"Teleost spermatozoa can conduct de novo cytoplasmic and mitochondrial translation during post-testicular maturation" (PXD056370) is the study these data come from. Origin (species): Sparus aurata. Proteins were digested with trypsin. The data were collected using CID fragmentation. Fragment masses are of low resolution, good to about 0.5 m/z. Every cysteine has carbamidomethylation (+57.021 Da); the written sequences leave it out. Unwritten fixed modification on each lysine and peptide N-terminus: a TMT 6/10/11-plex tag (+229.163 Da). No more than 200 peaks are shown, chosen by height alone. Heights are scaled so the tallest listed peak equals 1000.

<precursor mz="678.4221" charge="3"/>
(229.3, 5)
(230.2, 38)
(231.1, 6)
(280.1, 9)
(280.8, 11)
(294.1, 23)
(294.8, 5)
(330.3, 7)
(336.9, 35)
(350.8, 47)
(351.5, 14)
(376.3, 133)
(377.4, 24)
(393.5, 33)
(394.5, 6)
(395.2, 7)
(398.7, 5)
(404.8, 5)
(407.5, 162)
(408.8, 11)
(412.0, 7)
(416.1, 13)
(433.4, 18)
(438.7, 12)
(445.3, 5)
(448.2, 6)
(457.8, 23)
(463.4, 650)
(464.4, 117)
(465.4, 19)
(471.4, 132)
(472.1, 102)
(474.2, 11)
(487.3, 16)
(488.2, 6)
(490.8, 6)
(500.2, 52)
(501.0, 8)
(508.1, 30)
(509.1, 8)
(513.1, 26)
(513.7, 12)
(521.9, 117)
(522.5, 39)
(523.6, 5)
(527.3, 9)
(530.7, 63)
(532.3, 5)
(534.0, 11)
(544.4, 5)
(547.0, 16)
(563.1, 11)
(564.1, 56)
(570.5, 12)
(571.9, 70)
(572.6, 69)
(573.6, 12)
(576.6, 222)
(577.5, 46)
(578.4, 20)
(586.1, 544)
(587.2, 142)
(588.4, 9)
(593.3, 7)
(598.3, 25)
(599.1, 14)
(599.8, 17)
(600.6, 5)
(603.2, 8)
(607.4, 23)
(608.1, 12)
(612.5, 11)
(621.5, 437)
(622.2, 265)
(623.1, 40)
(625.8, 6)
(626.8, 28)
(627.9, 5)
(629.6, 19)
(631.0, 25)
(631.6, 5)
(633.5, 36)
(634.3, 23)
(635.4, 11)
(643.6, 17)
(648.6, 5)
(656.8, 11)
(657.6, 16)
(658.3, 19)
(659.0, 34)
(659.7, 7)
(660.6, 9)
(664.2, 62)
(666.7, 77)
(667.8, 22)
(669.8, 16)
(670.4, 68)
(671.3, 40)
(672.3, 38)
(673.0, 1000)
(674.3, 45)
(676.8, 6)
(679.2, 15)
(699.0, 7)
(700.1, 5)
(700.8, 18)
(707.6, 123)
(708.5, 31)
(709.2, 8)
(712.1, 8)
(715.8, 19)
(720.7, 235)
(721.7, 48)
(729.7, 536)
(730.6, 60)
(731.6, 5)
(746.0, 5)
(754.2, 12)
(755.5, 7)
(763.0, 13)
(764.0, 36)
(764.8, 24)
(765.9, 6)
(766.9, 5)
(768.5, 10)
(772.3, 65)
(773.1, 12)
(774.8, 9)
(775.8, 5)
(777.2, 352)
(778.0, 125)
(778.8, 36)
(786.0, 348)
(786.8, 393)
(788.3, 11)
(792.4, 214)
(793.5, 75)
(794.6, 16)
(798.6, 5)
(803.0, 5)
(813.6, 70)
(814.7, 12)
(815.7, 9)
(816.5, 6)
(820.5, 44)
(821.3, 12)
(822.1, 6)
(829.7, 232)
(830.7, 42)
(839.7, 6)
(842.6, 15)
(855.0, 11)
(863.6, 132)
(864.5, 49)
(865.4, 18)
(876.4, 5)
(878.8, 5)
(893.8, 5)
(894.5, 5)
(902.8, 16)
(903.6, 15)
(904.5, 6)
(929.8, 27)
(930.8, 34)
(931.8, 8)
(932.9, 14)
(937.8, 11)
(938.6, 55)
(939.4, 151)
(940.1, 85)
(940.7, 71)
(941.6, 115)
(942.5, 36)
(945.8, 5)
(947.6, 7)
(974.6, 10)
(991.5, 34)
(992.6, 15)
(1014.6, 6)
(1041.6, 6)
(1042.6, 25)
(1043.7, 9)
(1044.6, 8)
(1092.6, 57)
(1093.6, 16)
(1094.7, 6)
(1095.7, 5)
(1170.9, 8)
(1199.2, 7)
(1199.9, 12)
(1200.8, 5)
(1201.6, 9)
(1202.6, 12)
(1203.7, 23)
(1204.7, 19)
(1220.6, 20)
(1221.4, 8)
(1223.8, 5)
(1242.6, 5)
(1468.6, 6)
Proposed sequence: KLIQTQADTISK [confident, 99%]
Modifications: only the fixed ones
Elemental formula: C82[13C]12H164N19[15N]3O26
Monoisotopic mass: 2032.2501 Da
Mass error: -2.8 ppm
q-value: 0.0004
Neutral mass: 2032.244 Da
Peak labels:
y1: 376.3
y1 M+1: 377.4
b3++: 407.5
y2: 463.4
y2 M+1: 464.4
b4++: 471.4
b5++: 521.9
y3: 576.6
y3 M+1: 577.5
b6++: 586.1
b7++: 621.5
b9-H2O++: 720.7
b9++: 729.7
b10-H2O++: 777.2
b10++: 786.0
y5: 792.4
y5 M+1: 793.5
b3: 813.6
b3 M+1: 814.7
b11++: 829.7
y6: 863.6
y6 M+1: 864.5
b4: 941.6
b4 M+1: 942.5
y7: 991.5
y7 M+1: 992.6
y8: 1092.6
y8 M+1: 1093.6